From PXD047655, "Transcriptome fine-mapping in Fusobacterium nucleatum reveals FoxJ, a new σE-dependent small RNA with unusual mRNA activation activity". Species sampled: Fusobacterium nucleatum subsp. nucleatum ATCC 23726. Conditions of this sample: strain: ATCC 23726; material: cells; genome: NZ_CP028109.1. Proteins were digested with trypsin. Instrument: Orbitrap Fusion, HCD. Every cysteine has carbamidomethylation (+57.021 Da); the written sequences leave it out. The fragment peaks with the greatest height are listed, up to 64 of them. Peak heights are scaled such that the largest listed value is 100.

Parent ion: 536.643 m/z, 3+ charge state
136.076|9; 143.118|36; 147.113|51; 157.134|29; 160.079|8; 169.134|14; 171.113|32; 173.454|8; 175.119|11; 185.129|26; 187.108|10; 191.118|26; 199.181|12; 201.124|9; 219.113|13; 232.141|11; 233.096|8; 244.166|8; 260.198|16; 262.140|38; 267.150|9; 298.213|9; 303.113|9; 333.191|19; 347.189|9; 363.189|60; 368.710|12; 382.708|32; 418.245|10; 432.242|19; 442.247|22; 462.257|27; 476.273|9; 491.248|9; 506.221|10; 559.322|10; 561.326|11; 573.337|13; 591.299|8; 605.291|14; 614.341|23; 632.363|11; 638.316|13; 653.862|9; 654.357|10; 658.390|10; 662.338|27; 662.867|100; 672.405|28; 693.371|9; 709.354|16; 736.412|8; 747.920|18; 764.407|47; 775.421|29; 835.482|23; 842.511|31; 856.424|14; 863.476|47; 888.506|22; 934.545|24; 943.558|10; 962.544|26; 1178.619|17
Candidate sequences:
1. LGLPGN(deam)RGPLAVVTDK: 95%
PTMs: deamidation on N6
Matched intensity: 47%
Protein match: Glutaconate CoA-transferase subunit B (gctB, D5RC24)
Taxon: Fusobacterium nucleatum
Residues whose order the peaks leave open: G5-P9
Fragment annotation: a2 143.12, y1 147.11, int LA-CO 157.13, b2 171.11, int LA 185.13, int VT 201.12, y2 262.14, y3 363.19, b9 2+ 432.24, y13 3+ 442.25, y4 462.26, y5 561.33, y12 2+ 614.34, y6 632.36, y13-H2O 2+ 653.86, y13-NH3 2+ 654.36, y13 2+ 662.87, y15 2+ 747.92, a9 835.48, b9 863.48